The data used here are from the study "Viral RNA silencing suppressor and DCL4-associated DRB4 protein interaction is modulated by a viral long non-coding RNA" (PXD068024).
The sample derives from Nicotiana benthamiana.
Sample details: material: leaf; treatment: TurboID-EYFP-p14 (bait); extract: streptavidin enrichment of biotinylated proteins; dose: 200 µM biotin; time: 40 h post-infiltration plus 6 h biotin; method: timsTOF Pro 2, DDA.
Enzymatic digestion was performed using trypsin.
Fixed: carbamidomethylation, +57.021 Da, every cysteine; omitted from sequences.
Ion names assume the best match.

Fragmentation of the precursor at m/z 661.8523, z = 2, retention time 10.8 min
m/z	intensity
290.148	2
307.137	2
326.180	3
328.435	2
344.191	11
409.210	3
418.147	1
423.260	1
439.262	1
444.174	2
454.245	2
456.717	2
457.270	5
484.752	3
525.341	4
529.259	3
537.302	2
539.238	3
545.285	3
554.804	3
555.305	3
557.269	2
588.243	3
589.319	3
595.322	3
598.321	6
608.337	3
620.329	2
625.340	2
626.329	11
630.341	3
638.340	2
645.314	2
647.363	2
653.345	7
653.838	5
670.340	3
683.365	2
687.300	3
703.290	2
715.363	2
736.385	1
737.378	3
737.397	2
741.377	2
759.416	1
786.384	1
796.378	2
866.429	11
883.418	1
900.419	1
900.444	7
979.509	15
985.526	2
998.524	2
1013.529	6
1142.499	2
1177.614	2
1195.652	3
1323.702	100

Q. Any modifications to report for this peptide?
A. No reportable modification.

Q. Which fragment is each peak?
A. 423.26 = y3 +IYK, 537.30 = y4 +N, 608.34 = y5 +A, 737.38 = y6 +E, 866.43 = y7 +E, 979.51 = y8 +I, 626.33 = y11 2+ +GSK, 344.19 = b4, 457.27 = b5 +I, 715.36 = b7 +EE, 786.38 = b8 +A, 900.44 = b9 +N, 1013.53 = b10 +I, 1177.61 = y10-NH3, 589.32 = y10-NH3 2+, 326.18 = b4-H2O, 439.26 = b5-H2O, 883.42 = b9-NH3, 985.53 = a10, 653.35 = precursor-NH3 2+, 444.17 = internal-EEAN

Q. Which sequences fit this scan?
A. AGSKIEEANIYK
Probability correct: 99%

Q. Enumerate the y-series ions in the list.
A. y3, y4, y5, y6, y7, y8 and y11.